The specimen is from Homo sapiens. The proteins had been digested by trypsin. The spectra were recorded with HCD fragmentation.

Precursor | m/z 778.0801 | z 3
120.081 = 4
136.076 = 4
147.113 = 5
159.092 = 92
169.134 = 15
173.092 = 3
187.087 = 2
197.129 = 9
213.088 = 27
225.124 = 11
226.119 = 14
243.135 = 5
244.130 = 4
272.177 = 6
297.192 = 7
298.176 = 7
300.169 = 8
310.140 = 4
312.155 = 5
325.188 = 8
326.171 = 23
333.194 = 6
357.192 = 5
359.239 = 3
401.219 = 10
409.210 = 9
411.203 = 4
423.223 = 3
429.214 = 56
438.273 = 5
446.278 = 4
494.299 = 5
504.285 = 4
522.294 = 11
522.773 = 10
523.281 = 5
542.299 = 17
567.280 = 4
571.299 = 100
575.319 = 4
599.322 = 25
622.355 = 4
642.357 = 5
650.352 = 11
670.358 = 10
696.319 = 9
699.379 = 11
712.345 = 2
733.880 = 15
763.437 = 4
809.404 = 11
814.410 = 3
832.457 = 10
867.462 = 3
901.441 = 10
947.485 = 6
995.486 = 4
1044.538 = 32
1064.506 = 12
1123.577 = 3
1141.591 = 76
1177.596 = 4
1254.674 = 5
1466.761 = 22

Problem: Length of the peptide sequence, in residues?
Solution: 21 residues long.

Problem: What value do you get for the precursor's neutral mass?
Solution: Mass (neutral) 2331.218 Da, computed as (m/z − 1.00728) × 3.

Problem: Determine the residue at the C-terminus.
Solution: K = lysine.

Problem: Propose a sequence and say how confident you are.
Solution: [Acetyl]-SLWLGAPVPDIPPDSAVELWK - near certain

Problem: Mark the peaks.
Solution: y1 (147.113), imm(W) (159.092), internal PV-CO (169.134), internal PV (197.129), internal PD (213.088), b2-H2O (225.124), internal GAP (226.119), b2 (243.135), internal LW-CO (272.177), internal LW (300.169), internal PPD (310.140), internal VPD (312.155), internal GAPV (325.188), internal PDI (326.171), y2 (333.194), internal WLG (357.192), a3 (401.219), internal PVPD (409.210), b3-H2O (411.203), internal PDIP (423.223), b3 (429.214), y3 (446.278), internal PVPDI (522.294), y9^2+ (522.773), b4 (542.299), internal PPDSAV (567.280), y10^2+ (571.299), y4 (575.319), b5 (599.322), b6 (670.358), y13^2+ (733.880), y7 (832.457), y16^2+ (867.462), y8 (947.485), y9 (1044.538), y10-H2O (1123.577), y10 (1141.591), y11 (1254.674), y13 (1466.761)

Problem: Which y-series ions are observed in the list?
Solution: y1, y2, y3, y4, y7, y8, y9, y10, y11, y13 and y16.

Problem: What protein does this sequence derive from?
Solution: Oxysterols receptor LXR-alpha (NR1H3, Q13133), residues 2 to 22.